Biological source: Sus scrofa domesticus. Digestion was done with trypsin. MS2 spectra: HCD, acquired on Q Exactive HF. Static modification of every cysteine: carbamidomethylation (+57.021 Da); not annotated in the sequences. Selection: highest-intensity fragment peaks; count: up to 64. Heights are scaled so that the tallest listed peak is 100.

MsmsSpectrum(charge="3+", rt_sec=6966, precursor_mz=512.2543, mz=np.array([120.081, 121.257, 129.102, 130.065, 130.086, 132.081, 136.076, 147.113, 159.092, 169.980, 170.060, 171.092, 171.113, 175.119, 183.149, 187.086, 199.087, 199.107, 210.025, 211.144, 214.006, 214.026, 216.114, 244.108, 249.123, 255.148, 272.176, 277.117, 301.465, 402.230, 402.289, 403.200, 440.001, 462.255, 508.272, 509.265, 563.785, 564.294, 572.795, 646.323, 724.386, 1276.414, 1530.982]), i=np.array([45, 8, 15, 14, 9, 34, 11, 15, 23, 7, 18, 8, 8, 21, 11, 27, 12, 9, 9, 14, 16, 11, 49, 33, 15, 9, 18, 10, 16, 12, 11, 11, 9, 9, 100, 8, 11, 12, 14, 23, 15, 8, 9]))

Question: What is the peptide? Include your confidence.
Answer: GWFEPLVEDMRR
Match probability: 99%
Other possibilities: none found

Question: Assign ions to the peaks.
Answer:
* 508.272 = y8++
* 216.114 = a2
* 120.081 = imm. F
* 244.108 = b2
* 646.323 = y10++
* 159.092 = imm. W
* 175.119 = y1
* 249.123 = internal FE-CO
* 211.144 = internal PL
* 572.795 = y9++
* 563.785 = y9-H2O++
* 183.149 = internal PL-CO
* 403.200 = y6++
* 277.117 = internal FE
* 462.255 = y3

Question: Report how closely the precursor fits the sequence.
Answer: The error is +0.8 ppm relative to the theoretical m/z of 512.2539.

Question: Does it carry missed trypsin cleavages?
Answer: Yes, 1: after R11.

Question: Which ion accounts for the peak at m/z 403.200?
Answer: It is y6++ at m/z 403.200: the last 6 residues (VEDMRR), charge 2+.